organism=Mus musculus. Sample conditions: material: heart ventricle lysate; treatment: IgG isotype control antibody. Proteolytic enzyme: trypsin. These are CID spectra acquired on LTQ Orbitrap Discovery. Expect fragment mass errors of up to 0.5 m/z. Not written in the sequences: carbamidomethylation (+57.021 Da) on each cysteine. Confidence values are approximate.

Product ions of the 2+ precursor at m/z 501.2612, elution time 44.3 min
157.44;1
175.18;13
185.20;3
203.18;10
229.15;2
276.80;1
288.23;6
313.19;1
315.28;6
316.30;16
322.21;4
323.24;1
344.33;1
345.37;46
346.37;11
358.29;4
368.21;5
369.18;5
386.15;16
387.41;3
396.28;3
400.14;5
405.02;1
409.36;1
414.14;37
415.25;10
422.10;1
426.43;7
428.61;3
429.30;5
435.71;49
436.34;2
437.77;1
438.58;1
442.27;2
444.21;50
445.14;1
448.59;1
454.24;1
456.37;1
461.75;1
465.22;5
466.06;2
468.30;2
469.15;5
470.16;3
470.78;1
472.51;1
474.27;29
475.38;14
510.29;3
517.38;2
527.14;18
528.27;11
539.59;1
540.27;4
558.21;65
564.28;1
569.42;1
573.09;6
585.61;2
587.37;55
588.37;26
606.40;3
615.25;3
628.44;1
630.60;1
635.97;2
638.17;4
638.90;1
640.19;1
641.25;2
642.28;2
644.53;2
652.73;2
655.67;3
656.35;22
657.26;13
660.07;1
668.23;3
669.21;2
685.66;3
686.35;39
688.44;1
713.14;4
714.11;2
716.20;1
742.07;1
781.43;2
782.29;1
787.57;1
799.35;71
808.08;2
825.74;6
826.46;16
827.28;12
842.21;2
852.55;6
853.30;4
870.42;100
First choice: LDEAEQLAL - 0.50 or LDEAEQIAL - 0.50
Neutral mass: 1000.508 Da
Annotated peaks (top candidate): b8 at 870.42 | b7 at 799.35 | b5 at 558.21 | y4 at 444.21 | b6 at 686.35 | y3 at 316.30 | y2 at 203.18 | b4 at 429.30 | b3 at 358.29 | b5-H2O at 540.27 | y2-H2O at 185.20 | b6-H2O at 668.23 | b7-H2O at 781.43 | y4 M+1 at 445.14 | b7-H2O M+1 at 782.29